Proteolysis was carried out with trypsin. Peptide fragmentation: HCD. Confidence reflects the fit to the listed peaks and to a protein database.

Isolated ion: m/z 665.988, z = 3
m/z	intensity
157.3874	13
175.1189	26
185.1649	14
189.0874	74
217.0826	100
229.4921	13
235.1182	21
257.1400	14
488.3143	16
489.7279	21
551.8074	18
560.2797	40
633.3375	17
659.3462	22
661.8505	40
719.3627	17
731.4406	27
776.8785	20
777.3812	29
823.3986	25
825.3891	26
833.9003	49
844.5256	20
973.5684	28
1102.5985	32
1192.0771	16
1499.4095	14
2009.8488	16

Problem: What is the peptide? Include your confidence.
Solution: SELNDDGYEEIDKTVLR
ID confidence: confident

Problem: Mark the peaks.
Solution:
y1: 175.1189
a2: 189.0874
b2: 217.0826
y4: 488.3143
y9^2+: 551.8074
y10^2+: 633.3375
y11^2+: 661.8505
y12^2+: 719.3627
y6: 731.4406
y13^2+: 776.8785
y13^2+ iso1: 777.3812
y14-NH3^2+: 825.3891
y14^2+: 833.9003
y7: 844.5256
y8: 973.5684

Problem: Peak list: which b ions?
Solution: b2.